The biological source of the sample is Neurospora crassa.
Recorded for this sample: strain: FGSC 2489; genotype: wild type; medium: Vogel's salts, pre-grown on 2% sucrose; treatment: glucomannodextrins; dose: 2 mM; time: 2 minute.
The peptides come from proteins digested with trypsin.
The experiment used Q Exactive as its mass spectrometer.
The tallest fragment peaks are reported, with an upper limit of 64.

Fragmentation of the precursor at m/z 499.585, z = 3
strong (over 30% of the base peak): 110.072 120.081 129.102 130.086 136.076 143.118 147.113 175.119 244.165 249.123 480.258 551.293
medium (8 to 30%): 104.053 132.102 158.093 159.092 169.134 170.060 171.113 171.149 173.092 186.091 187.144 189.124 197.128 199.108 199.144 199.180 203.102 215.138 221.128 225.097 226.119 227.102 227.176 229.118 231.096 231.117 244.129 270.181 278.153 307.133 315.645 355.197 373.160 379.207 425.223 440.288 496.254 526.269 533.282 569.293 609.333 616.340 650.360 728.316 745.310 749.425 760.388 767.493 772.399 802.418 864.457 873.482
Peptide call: DKDRN[Deamidated]DIITFMK
Posterior probability: 90%
Theoretical neutral mass: 1495.7341 Da; Matched intensity: 30%; Bonds covered: 7 of 11; Species: Neurospora crassa; Neutral mass: 1495.733 Da
Fragment assignments:
imm. M: 104.053
imm. F: 120.081
y1-H2O: 129.102
y1-NH3: 130.086
y1: 147.113
b2-H2O: 226.119
b2-NH3: 227.102
b2: 244.129
y2: 278.153
b5-NH3(2+): 307.133
b5(2+): 315.645
b6(2+): 373.160
y3: 425.223
y4: 526.269
b6: 745.310